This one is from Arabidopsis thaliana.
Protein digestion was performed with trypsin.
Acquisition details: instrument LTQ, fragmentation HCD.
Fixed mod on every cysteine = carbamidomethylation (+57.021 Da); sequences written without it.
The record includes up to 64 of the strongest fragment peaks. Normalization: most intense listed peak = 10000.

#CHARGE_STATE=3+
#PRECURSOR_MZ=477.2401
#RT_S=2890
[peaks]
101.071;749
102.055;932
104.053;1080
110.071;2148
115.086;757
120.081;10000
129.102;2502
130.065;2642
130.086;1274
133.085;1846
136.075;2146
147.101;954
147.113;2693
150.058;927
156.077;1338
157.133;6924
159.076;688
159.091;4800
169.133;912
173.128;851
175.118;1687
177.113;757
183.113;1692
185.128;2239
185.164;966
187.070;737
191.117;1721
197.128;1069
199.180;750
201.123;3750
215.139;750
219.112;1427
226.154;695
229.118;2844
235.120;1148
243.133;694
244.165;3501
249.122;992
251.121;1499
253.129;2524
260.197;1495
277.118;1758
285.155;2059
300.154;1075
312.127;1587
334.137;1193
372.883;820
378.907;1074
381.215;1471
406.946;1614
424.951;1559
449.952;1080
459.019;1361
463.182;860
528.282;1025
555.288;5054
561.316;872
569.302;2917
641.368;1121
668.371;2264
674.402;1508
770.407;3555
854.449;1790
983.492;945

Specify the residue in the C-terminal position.
K, lysine.

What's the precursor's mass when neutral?
1428.698 Da, calculated as (m/z − 1.00728) × 3.

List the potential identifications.
LDAFEWLSSHPK
Conf.: near certain
Other contenders: -

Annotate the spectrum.
147.113 y1; 244.165 y2; 191.117 y3 2+; 555.288 y5; 668.371 y6; 854.449 y7; 983.492 y8; 229.118 b2; 300.154 b3; 129.102 y1-H2O; 130.086 y1-NH3; 226.154 y2-H2O; 201.123 a2; 312.127 int SSH; 334.137 int DAF; 463.182 int DAFE; 102.055 immonium E; 110.071 immonium H; 120.081 immonium F; 159.091 immonium W